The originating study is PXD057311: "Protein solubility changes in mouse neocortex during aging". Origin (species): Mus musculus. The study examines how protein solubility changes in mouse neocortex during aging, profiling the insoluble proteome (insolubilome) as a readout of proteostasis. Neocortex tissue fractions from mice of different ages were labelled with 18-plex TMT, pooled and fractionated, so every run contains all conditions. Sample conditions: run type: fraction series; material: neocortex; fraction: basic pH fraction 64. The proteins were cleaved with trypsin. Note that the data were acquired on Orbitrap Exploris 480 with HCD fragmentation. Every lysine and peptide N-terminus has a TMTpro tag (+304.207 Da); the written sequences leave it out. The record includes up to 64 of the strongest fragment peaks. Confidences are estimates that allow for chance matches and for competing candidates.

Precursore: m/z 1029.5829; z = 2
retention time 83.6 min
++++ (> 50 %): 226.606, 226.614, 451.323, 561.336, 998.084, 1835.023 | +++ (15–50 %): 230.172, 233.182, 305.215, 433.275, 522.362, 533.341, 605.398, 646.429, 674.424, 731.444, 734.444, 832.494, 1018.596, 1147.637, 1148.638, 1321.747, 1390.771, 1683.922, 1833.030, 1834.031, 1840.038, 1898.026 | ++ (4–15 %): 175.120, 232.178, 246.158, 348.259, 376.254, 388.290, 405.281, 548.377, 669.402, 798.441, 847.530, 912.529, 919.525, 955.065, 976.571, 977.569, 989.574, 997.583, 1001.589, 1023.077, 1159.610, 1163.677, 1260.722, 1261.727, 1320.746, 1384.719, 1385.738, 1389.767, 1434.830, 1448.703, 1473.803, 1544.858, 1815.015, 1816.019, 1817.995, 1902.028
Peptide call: QQLGTSVELEM(ox)AK - very strong, 99%
PTMs: oxidation on M11 | Error: +9.2 ppm | Intensity explained: 47% | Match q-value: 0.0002 | Protein's organism: Mus musculus | Observed mass: 2057.151 Da | Stretches of unproven order: none
What each peak is: 305.215 tag ion, 405.281 a1, 433.275 b1, 451.323 y1, 522.362 y2, 533.341 a2, 561.336 b2, 605.398 y3-CH4SO, 646.429 a3, 669.402 y3, 674.424 b3, 731.444 b4, 734.444 y4-CH4SO, 798.441 y4, 832.494 b5, 847.530 y5-CH4SO, 919.525 b6, 976.571 y6-CH4SO, 977.569 y6-CH4SO isotope, 997.583 precursor-CH4SO^2+, 1018.596 b7, 1147.637 b8, 1148.638 b8 isotope, 1260.722 b9, 1261.727 b9 isotope, 1320.746 y10-CH4SO, 1321.747 y10-CH4SO isotope, 1389.767 b10, 1390.771 b10 isotope